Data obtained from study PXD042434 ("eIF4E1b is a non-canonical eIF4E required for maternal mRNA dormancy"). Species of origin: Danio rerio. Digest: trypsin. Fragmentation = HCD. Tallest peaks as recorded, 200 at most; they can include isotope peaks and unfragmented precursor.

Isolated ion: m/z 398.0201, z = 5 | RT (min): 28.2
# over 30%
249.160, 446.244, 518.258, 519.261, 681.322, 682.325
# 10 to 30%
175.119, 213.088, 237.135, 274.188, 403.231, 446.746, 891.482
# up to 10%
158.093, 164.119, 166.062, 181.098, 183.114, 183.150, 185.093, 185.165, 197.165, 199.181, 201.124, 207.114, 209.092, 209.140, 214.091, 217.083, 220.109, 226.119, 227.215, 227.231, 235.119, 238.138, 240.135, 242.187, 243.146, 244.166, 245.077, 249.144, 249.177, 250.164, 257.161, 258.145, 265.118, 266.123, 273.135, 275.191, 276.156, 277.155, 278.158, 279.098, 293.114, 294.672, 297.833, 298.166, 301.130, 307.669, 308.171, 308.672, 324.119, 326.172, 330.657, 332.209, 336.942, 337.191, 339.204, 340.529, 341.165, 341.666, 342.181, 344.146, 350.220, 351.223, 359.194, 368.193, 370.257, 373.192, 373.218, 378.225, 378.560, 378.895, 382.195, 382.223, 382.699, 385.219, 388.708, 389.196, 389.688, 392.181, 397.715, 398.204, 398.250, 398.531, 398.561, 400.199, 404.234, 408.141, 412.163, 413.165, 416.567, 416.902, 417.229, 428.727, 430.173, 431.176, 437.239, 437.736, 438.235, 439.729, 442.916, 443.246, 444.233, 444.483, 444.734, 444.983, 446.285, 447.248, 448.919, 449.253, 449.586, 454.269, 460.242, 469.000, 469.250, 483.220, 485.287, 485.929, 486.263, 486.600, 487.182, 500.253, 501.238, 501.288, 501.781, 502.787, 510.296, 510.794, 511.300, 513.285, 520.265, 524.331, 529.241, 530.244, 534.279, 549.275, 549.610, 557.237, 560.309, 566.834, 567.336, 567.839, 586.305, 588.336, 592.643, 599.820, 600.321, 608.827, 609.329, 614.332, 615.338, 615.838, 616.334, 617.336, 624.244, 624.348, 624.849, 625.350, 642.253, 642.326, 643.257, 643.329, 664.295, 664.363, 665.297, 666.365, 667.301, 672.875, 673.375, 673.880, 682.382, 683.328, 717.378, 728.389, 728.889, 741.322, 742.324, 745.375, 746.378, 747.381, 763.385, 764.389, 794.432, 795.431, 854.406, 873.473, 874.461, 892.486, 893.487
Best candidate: LVHYEPDLKPQRPHEK (confidence 90%)
Formula: C90H140N26O25 | Calculated mass: 1985.0483 Da | Error: +8.0 ppm | Neutral mass: 1985.064 Da | Order not shown by the fragments: L1-H3, R12-P13, E15-K16
Ion assignments: 185.165 a2, 207.114 y3 2+, 258.145 y2-H2O, 276.156 y2, 297.833 y7 3+, 298.166 y7 3+ isotope, 326.172 int. PDL, 332.209 b3-H2O, 340.529 y8 3+, 350.220 b3, 351.223 b3 isotope, 378.225 y9 3+, 378.560 y9 3+ isotope, 378.895 y9 3+ 2nd isotope, 382.223 int. PQR, 388.708 y6-H2O 2+, 400.199 int. VHY, 412.163 int. HYE-H2O, 413.165 int. HYE-H2O isotope, 416.567 y10 3+, 416.902 y10 3+ isotope, 430.173 int. HYE, 431.176 int. HYE isotope, 437.239 y7-H2O 2+, 446.244 y7 2+, 446.746 y7 2+ isotope, 447.248 y7 2+ 2nd isotope, 448.919 y11 3+, 449.253 y11 3+ isotope, 449.586 y11 3+ 2nd isotope, 454.269 int. PDLK, 485.287 a4, 501.288 y8-H2O 2+, 501.781 y8-NH3 2+, 510.296 y8 2+, 510.794 y8 2+ isotope, 511.300 y8 2+ 2nd isotope, 513.285 b4, 520.265 int. RPHE, 529.241 int. VHYE, 530.244 int. VHYE isotope, 566.834 y9 2+, 567.336 y9 2+ isotope, 567.839 y9 2+ 2nd isotope, 614.332 a5, 615.338 a5 isotope, 615.838 y10-NH3 2+, 616.334 int. PQRPH, 617.336 int. PQRPH isotope, 624.348 y10 2+, 624.849 y10 2+ isotope, 625.350 y10 2+ 2nd isotope, 642.326 b5, 643.329 b5 isotope, 664.363 y11-NH3 2+, 666.365 y5, 672.875 y11 2+, 673.375 y11 2+ isotope, 673.880 y11 2+ 2nd isotope, 728.389 y12-H2O 2+, 728.889 y12-H2O 2+ isotope, 745.375 int. PQRPHE, 746.378 int. PQRPHE isotope, 747.381 int. PQRPHE 2nd isotope, 794.432 y6, 795.431 y6 isotope, 854.406 b7, 873.473 y7-H2O, 874.461 y7-NH3, 891.482 y7, 892.486 y7 isotope, 893.487 y7 2nd isotope